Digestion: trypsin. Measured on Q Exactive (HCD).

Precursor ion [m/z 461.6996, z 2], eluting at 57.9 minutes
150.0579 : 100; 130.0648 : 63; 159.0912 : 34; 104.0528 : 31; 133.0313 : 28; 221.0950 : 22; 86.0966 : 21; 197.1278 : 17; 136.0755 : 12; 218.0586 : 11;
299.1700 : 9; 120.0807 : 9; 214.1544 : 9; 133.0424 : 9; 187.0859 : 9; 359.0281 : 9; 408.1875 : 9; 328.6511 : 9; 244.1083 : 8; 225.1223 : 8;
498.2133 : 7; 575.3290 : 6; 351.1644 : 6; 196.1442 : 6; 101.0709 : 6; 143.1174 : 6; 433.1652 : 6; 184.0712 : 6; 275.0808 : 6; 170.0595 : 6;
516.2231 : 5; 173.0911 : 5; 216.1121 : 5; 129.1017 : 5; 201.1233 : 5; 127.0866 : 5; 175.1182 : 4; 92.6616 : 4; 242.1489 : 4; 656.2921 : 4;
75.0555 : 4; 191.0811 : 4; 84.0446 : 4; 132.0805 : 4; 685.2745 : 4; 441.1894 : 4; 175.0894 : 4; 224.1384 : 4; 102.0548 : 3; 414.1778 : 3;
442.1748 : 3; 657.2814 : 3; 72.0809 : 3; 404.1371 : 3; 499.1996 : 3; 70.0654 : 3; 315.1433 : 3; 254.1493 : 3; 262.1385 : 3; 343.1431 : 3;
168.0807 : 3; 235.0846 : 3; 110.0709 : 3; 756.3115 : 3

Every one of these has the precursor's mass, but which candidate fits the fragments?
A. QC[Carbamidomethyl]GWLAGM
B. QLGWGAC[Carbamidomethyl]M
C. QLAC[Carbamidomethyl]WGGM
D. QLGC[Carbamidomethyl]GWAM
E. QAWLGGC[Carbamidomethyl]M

D, which is QLGC[Carbamidomethyl]GWAM.

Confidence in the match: 0.98
Peak labels: y1 = 150.06, W immonium = 159.09, M immonium = 104.05, y2 = 221.10, L/I immonium = 86.10, GC[Carbamidomethyl] internal = 218.06, b3 = 299.17, a2 = 214.15, C(cam) immonium = 133.04, GW internal = 244.11, b2-NH3 = 225.12, b5-H2O = 498.21, a1 = 101.07, GC[Carbamidomethyl]G internal = 275.08, b5 = 516.22, GW-CO internal = 216.11, b2 = 242.15, Q-NH3 immonium = 84.04, b6-NH3 = 685.27, b4-H2O = 441.19, b2-H2O = 224.14, b4-NH3 = 442.17, C[Carbamidomethyl]GW internal = 404.14, b5-NH3 = 499.20, GWA internal = 315.14, b7-NH3 = 756.31